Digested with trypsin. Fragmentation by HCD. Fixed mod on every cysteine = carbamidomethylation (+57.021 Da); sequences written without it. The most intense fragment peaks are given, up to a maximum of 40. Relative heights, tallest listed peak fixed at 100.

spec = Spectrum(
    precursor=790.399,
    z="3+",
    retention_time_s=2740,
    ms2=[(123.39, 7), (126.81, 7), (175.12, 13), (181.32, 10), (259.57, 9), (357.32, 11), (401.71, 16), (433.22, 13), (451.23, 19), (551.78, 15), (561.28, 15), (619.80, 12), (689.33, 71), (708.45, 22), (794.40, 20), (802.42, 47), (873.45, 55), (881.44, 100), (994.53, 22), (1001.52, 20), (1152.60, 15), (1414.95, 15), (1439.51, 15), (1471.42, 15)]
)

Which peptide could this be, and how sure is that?
1) RFEQQLAQTDGTLSTLEFQ(+0.98)R 99%

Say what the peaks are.
y1+ at 175.12, b6++ at 401.71, b3+ at 433.22, y3+ at 451.23, b9++ at 551.78, b4+ at 561.28, b5+ at 689.33, y6+ at 794.40, b6+ at 802.42, b7+ at 873.45, y7+ at 881.44, y8+ at 994.53, b8+ at 1001.52, y10+ at 1152.60

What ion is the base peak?
That peak, m/z 881.44, is y7+: the last 7 residues (STLEFQR), charge 1+.

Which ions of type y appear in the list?
y1, y3, y6, y7, y8 and y10.